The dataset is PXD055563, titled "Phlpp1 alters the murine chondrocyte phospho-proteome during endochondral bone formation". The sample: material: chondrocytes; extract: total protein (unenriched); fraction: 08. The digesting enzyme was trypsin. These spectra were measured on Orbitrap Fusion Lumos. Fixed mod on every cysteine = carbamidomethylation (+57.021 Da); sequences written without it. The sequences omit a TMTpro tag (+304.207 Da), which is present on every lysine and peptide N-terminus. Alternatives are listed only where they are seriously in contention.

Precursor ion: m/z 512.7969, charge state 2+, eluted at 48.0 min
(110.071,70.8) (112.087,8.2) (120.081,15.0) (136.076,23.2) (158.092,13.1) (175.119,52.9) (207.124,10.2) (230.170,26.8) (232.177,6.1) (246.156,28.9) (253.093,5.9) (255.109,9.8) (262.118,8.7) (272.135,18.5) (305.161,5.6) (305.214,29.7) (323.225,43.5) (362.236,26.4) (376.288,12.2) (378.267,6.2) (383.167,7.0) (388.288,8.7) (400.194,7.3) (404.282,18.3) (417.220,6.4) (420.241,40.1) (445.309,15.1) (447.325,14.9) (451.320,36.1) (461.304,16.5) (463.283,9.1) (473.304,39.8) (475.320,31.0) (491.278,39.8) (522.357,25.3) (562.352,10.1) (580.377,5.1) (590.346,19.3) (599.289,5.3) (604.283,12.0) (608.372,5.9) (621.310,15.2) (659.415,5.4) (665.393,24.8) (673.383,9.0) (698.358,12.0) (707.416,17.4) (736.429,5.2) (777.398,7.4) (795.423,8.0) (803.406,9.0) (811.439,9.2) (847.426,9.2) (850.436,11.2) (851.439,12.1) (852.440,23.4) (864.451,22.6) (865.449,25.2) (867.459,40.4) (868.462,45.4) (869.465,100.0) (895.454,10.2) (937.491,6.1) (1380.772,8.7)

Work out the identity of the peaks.
112.087 is R-NH3 immonium; 120.081 is F immonium; 158.092 is y1-NH3; 175.119 is y1; 272.135 is y2-NH3; 305.214 is whole tag; 376.288 is a1; 400.194 is y4-NH3; 404.282 is b1; 417.220 is y4; 461.304 is b2; 580.377 is a3; 604.283 is y6-NH3; 608.372 is b3; 621.310 is y6; 665.393 is b4; 736.429 is b5

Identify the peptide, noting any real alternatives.
VGFGANR
Match probability: 0.98